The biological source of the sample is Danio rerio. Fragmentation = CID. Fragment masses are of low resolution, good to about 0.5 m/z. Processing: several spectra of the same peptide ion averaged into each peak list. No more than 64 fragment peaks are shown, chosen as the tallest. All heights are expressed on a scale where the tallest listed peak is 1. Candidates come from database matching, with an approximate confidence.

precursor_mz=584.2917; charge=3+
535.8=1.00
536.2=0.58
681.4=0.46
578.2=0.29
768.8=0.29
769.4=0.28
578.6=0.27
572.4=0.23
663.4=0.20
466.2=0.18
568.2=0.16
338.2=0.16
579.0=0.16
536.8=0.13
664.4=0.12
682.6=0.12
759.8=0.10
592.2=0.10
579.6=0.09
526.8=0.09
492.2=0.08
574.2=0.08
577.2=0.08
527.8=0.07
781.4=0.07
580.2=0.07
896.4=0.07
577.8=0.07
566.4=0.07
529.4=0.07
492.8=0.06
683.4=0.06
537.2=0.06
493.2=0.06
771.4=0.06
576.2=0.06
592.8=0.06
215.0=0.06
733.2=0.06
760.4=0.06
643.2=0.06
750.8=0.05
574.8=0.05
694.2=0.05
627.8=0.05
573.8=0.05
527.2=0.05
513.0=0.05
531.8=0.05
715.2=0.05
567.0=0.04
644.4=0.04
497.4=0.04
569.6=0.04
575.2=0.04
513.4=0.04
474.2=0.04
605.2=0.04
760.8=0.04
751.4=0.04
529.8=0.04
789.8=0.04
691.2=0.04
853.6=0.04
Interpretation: LTPNAAISSDSDIQYR
Conf.: near certain, 99%
Chemical formula: C74H119N21O28
Calculated monoisotopic mass: 1749.8533 Da
Explained intensity: 46%
Order taken from the database: L1-T2, P3-A5, S11-I13, Y15-R16
Fragment ions: b2 = 215.0 | y2 = 338.2 | y3 = 466.2 | y8++ = 492.2 | b5 = 497.4 | y9-H2O++ = 526.8 | y9++ = 535.8 | b6 = 568.2 | precursor-H2O+++ = 578.6 | y10++ = 592.2 | y11++ = 627.8 | y12++ or b7-H2O = 663.4 | b7 = 681.4 | b7 isotope = 682.6 | y14++ = 768.8 | y6 = 781.4 | y7 = 896.4